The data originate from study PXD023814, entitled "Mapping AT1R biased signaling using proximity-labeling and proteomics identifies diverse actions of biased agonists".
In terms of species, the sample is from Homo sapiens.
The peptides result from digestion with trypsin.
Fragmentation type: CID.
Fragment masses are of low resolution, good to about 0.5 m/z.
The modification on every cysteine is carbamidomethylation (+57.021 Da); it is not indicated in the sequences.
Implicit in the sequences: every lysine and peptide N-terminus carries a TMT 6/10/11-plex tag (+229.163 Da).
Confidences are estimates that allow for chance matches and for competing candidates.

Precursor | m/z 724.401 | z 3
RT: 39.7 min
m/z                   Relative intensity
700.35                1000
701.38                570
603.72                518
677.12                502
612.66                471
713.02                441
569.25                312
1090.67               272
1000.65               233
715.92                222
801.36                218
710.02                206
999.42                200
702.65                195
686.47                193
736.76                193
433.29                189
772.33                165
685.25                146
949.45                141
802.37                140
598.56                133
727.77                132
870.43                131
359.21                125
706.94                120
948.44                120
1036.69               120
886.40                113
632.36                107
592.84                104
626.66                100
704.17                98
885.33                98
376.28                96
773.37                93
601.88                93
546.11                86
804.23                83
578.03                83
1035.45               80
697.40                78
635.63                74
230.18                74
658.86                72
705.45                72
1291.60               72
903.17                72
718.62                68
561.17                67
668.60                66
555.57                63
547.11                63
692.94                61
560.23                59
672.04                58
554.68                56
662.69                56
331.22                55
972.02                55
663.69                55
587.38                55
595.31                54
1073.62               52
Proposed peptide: PASSAEINHSFTPGLGK, near certain, 99%
Formula: C91[13C]8H157N23[15N]2O29; Theoretical neutral mass: 2170.1788 Da; Matched intensity: 50%; Bonds covered: 10 of 16; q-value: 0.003; Organism: Homo sapiens; Observed mass: 2170.181 Da; Residues whose order the peaks leave open: P1-E6, P13-G14
Peak annotations:
359.21: y1-NH3
376.28: y1
433.29: y2
546.11: y3
569.25: b9++
612.66: b10++
677.12: b11-H2O++ or b11-NH3++
700.35: y5
701.38: y5 13C
718.62: precursor-H2O+++
727.77: b12-NH3++ or b12-H2O++
736.76: b12++
772.33: b6
773.37: b6 13C
801.36: y6
802.37: y6 13C
804.23: b14-H2O++
870.43: b15++
885.33: b7
948.44: y7
999.42: b8
1035.45: y8